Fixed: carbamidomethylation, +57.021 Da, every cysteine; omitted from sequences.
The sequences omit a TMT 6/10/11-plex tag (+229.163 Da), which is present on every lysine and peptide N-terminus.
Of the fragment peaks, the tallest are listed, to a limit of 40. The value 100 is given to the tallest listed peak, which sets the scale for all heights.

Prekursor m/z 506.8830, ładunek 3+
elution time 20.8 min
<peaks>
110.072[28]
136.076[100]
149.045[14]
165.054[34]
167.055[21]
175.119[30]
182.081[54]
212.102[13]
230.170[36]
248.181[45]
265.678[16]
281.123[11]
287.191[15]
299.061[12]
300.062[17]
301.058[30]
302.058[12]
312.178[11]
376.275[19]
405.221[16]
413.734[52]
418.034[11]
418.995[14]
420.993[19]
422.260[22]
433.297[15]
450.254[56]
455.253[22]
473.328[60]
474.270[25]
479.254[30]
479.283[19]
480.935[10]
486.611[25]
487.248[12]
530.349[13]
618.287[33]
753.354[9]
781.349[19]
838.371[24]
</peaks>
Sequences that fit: {"GGCGGYGPGGCGAY": 0.90}
Modified residues: only the fixed ones
Formula: C60[13C]4H92N17[15N]O21S2
Theoretical neutral mass: 1517.6230 Da
Explained intensity: 30%
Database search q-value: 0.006
Observed mass: 1517.627 Da
Stretches of unproven order: G2-G5, P8-A13
Peak identities: 182.08 y1 | 287.19 b1 | 618.29 b5 | 781.35 b6 | 838.37 b7 | 753.35 a6 | 212.10 internal-GPG | 136.08 Y immonium | 230.17 cleaved tag

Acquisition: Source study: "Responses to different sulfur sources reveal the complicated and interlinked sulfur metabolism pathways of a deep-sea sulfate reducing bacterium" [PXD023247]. Sample organism: Oceanidesulfovibrio marinus. Digest: trypsin. Spectra were recorded on Q Exactive Plus using HCD fragmentation.